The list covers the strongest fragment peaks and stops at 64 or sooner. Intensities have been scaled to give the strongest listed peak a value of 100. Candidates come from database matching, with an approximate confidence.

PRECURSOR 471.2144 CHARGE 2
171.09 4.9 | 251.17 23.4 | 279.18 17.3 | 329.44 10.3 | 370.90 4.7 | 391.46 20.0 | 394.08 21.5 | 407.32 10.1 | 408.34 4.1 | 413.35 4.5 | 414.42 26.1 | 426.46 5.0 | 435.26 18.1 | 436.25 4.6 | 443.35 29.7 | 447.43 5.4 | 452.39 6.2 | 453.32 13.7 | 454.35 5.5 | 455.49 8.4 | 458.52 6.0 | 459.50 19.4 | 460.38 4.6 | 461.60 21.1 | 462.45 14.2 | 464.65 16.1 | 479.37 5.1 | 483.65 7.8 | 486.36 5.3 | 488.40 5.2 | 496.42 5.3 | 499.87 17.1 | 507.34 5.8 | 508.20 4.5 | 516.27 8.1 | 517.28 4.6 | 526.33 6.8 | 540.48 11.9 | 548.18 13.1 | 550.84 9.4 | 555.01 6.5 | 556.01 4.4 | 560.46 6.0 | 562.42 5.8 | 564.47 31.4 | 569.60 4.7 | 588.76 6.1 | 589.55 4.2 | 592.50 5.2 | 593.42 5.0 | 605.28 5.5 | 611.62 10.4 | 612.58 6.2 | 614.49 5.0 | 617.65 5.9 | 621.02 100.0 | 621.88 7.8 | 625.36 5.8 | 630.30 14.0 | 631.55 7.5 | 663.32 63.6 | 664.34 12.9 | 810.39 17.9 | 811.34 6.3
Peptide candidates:
  MFDIMER (near certain)
Mods: none
Molecular formula: C40H64N10O12S2
Theoretical neutral mass: 940.4147 Da
Precursor mass error: -0.4 ppm
Cleavages seen: 4 of 6
Order not fixed by the main ion series: M5-R7
Fragment assignments:
- y3, 435.26
- y4, 548.18
- y5, 663.32
- y6, 810.39
- b2, 279.18
- b3, 394.08
- b4, 507.34
- a2, 251.17
- y3 isotope, 436.25
- y5 isotope, 664.34
- y6 isotope, 811.34

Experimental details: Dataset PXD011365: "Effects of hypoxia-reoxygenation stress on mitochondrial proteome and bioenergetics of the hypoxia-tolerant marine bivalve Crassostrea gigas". Taxon: Magallana gigas. Gill mitochondria isolated; total proteins separated by 1D PAGE and in-gel trypsin digested (LTQ Orbitrap Classic), or phosphoproteins enriched with Pro-Q Diamond, short 1D PAGE cleanup, in-gel digestion, StageTips; C18 nanoLC, data-dependent CID MS/MS on LTQ Orbitrap Velos. The sample: material: gill mitochondria; extract: phosphoprotein-enriched mitochondrial proteins. Cleaved with trypsin. Low-resolution MS/MS; allow 0.5 m/z on fragment masses.